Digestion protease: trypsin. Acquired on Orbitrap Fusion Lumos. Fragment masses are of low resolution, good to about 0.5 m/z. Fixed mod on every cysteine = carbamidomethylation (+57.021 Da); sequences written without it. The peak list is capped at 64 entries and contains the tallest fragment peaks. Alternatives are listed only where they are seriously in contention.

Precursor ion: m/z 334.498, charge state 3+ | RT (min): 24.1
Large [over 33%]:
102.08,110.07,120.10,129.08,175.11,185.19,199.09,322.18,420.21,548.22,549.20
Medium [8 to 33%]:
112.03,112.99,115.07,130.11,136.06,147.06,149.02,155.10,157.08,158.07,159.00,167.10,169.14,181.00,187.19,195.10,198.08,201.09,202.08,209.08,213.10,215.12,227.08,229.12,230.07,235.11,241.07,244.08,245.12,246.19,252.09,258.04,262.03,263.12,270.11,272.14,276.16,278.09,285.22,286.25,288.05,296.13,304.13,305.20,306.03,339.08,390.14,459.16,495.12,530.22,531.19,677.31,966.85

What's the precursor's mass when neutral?
1000.472 Da, where the mass equals 3 times (m/z − 1.00728).

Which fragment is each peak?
[(175.11, "y1"), (322.18, "y2"), (459.16, "y3"), (530.22, "y4"), (272.14, "b5^2+"), (157.08, "y1-H2O"), (158.07, "y1-NH3"), (304.13, "y2-H2O"), (215.12, "a2"), (110.07, "imm H"), (120.10, "imm F")]

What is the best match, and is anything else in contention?
  IEDNAHFR, 0.90

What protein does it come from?
Inner membrane protein YjcH (yjcH, P0AF54), residues 9 to 16.